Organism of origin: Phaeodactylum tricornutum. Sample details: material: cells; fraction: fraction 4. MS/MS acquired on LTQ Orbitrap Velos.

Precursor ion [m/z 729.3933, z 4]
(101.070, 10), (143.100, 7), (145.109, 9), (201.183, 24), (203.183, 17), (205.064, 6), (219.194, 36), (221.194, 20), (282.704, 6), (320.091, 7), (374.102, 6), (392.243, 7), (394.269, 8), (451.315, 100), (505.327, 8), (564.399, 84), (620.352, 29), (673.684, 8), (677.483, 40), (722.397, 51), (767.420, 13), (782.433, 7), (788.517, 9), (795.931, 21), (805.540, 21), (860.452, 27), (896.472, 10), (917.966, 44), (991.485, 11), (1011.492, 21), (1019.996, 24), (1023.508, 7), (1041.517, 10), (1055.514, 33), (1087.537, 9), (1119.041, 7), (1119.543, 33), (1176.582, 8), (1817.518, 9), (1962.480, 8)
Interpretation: (+304.21)-SIDFEDK(+304.21)FEDM(+15.99)GAQLIK(+304.21)
Confidence in the match: 0.99
Modifications: an iTRAQ 8-plex tag on the N-terminus, an iTRAQ 8-plex tag on K7, oxidation on M11 and an iTRAQ 8-plex tag on K17
Calculated mass: 2913.5562 Da
Bonds covered: 16 of 16
What each peak is: 101.070 -> imm. Q, 205.064 -> internal-M(+15.99)G, 282.704 -> y2++, 320.091 -> internal-DM(+15.99)G, 392.243 -> b1, 451.315 -> y1, 505.327 -> b2, 564.399 -> y2, 620.352 -> b3, 677.483 -> y3, 722.397 -> b7++, 767.420 -> b4, 788.517 -> y4-NH3, 795.931 -> b8++, 805.540 -> y4, 860.452 -> b9++, 896.472 -> b5, 917.966 -> b10++, 991.485 -> b11++, 1011.492 -> b6, 1019.996 -> b12++, 1055.514 -> b13++, 1119.543 -> b14++